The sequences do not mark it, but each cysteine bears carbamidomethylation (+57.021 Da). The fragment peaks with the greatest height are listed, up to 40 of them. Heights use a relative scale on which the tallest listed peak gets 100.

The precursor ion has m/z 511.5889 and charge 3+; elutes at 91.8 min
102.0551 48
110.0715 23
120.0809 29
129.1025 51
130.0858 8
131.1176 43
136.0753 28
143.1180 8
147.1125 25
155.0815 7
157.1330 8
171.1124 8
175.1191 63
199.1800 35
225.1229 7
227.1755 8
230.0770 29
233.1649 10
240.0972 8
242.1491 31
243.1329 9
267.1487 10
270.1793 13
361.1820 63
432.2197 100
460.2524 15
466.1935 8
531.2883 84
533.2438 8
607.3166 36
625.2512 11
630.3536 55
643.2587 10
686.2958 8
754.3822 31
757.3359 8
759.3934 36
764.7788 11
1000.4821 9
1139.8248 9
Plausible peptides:
1. DNSTATALEVVAGER: 99%
Formula: C62H105N19O26
Calculated mass: 1531.7478 Da
Error: -1.9 ppm
Explained intensity: 51%
Source protein: Structural maintenance of chromosomes protein 2 (Smc2, Q8CG48)
Neutral mass: 1531.745 Da
Assigned peaks:
  102.0551 imm E
  143.1180 int. VA-CO
  171.1124 int. VA
  175.1191 y(1)
  225.1229 int. LE-H2O
  230.0770 b(2)
  243.1329 int. LE
  361.1820 y(3)
  432.2197 y(4)
  531.2883 y(5)
  630.3536 y(6)
  757.3359 b(8)-NH3
  759.3934 y(7)
Probably mixed in: GVLFFSTPR (2+), giving b(3) 270.1793, y(4) 460.2524, y(5) 607.3166, y(6) 754.3822

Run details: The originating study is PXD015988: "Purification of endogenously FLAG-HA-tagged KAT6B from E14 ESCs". Source species: Mus musculus. Endogenous KAT6B was tagged at its N-terminus with FLAG-HA by CRISPR editing in mouse E14 embryonic stem cells, and KAT6B with its associated proteins was purified from nuclear extract by anti-FLAG affinity purification to identify interaction partners. Three replicate purifications were analysed. Experimental condition: strain: E14 embryonic stem cells; material: nuclear extract; genotype: endogenous N-terminal FLAG-HA-tagged Kat6b; treatment: FLAG affinity purification, bait KAT6B; extract: anti-FLAG pull-down eluate, in-gel trypsin digest. Digestion enzyme: trypsin. Spectra were recorded on Orbitrap Fusion Lumos using HCD fragmentation.